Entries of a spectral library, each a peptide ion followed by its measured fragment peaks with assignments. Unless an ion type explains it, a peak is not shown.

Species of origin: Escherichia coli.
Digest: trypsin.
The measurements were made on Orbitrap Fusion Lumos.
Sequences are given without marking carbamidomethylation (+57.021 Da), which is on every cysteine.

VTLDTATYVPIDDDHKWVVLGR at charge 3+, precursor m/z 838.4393
136.076 183 imm. Y
155.082 77 TA-H2O internal
171.113 62 LG internal
173.092 54 TA internal
173.129 227 a2
175.119 60 y1
183.113 148 b2-H2O
187.144 115 TL-CO internal
197.128 53 VP internal
201.123 283 b2
215.139 71 TL internal
217.082 94 DT internal
229.118 59 LD internal
232.141 101 y2
237.123 139 TY-CO internal
265.118 171 TY internal
296.197 116 b3-H2O
312.155 72 TLD-H2O internal
326.171 52 PID internal
330.166 212 TLD internal
345.225 69 y3
389.167 54 DTAT internal
429.234 59 b4
444.292 114 y4
497.802 85 y8++
543.361 124 y5
556.224 103 PIDDD internal
670.341 133 y11++
726.885 82 y12++
729.441 320 y6
766.406 153 y13-H2O++
775.410 999 y13++
824.944 205 y14++
857.535 140 y7
957.001 87 y16++
994.597 283 y8
1043.544 79 b10-H2O
1100.556 53 y19++
1109.616 107 y9
1224.652 99 y10
1339.680 132 y11
1549.812 691 y13
Probability: 99%

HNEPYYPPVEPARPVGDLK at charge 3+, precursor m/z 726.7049
129.102 151 y1-H2O
130.086 82 y1-NH3
136.076 307 imm. Y
147.113 199 y1
169.134 43 PV-CO internal
197.129 54 PV internal
224.114 40 a2
233.128 143 PY-CO internal
235.083 86 b2-NH3
242.186 49 y2-H2O
244.093 52 NE internal
252.109 516 b2
260.197 452 y2
261.123 196 PY internal
294.181 84 PPV internal
326.171 42 PVE internal
341.145 43 NEP internal
363.141 434 b3-H2O
364.125 47 b3-NH3
381.152 470 b3
402.669 44 b6++
423.223 161 PPVE internal
424.186 97 PYY internal
451.195 93 b7++
476.782 62 y9++
478.204 50 b4
628.367 53 y6
639.364 184 y12++
641.268 355 b5
678.884 52 y13-H2O++
679.382 52 y13-NH3++
687.891 999 y13++
721.030 42 p-NH3+++
769.423 69 y14++
776.335 142 a6
786.320 43 b6-H2O
787.304 75 b6-NH3
804.331 588 b6
899.481 122 y16++
899.982 162 y16++ isotope
952.558 472 y9
959.957 173 b17++
960.460 257 b17++ isotope
1081.599 158 y10
1180.671 97 y11
1277.722 354 y12
1374.775 341 y13
Probability: 99%